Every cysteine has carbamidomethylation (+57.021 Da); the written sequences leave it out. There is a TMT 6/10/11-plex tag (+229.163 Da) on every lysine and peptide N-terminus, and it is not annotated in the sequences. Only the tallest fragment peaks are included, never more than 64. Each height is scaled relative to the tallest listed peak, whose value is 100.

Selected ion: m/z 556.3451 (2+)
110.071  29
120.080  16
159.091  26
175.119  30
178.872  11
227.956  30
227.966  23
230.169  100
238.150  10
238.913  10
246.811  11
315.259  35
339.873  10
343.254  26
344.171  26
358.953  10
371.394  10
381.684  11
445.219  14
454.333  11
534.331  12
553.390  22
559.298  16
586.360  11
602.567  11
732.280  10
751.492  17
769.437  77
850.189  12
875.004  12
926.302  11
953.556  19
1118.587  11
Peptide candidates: {"IPLPTWR": 0.85}
Molecular formula: C51[13C]4H87N12[15N]O11 | Share of listed intensity explained: 57% | Bonds covered: 4 of 6 | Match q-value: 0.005 | From protein: SET domain binding factor, isoform A (Sbf, Q9VGH9) | Residues: 1221-1227 | Species: Drosophila melanogaster | Residues whose order the peaks leave open: P2-L3, P4-T5
Fragment annotation:
110.071  29 "n/a"
120.080  16 "n/a"
159.091  26 "imm(W)"
175.119  30 "y1"
178.872  11 "n/a"
227.956  30 "n/a"
227.966  23 "n/a"
230.169  100 "cleaved tag"
238.150  10 "n/a"
238.913  10 "n/a"
246.811  11 "n/a"
315.259  35 "a1"
339.873  10 "n/a"
343.254  26 "b1"
344.171  26 "y2-NH3"
358.953  10 "n/a"
371.394  10 "n/a"
381.684  11 "n/a"
445.219  14 "y3-NH3"
454.333  11 "n/a"
534.331  12 "n/a"
553.390  22 "b3"
559.298  16 "y4"
586.360  11 "n/a"
602.567  11 "n/a"
732.280  10 "n/a"
751.492  17 "b5"
769.437  77 "y6"
850.189  12 "n/a"
875.004  12 "n/a"
926.302  11 "n/a"
953.556  19 "n/a"
1118.587  11 "n/a"

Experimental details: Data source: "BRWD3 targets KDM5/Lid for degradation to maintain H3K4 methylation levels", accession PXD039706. Sample origin: Drosophila melanogaster. 18-24 h embryos lysed in NP40 buffer; anti-HA magnetic bead IP; methanol/chloroform precipitation, trypsin digestion, TMT10plex labelling, pooled; MudPIT (C18/SCX) nanoLC-MS/MS with data-dependent HCD on Orbitrap. The sample: material: embryos; time: 18-24 h after egg laying; extract: anti-HA immunoprecipitation; mixed conditions: BRWD3-HA IP and Oregon-R control IP, 3 replicates each. The protein sample was treated with trypsin for digestion. Tandem mass spectra were obtained on Orbitrap Fusion by means of HCD fragmentation.